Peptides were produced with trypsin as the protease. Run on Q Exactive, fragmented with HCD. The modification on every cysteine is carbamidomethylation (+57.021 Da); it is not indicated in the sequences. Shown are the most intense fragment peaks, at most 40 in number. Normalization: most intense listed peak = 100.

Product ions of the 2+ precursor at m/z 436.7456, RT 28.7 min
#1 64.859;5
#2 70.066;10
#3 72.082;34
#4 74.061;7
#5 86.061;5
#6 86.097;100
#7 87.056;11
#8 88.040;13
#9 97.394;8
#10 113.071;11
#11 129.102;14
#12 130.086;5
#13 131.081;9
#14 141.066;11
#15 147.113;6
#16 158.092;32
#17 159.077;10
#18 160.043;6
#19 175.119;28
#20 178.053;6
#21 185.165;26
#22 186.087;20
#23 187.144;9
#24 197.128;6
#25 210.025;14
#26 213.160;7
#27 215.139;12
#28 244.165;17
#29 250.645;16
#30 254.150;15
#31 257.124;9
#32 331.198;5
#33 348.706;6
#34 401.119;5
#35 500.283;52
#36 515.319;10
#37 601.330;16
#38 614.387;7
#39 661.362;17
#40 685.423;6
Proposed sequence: SALTPDLR
Conf.: 98%
Precursor error: +0.4 ppm; Intensity explained: 61%; Cleavages seen: 4 of 7; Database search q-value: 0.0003; Observed mass: 871.477 Da; Order taken from the database: S1-A2, P5-L7
Identified fragments: 175.119 = y1; 500.283 = y4; 250.645 = y4++; 601.330 = y5; 159.077 = b2; 158.092 = y1-NH3; 348.706 = y6-H2O++; 141.066 = b2-H2O; 254.150 = b3-H2O; 131.081 = a2; 244.165 = a3; 187.144 = int(LT-CO); 197.128 = int(LT-H2O); 215.139 = int(LT); 70.066 = immonium P; 74.061 = immonium T; 86.097 = immonium L/I; 88.040 = immonium D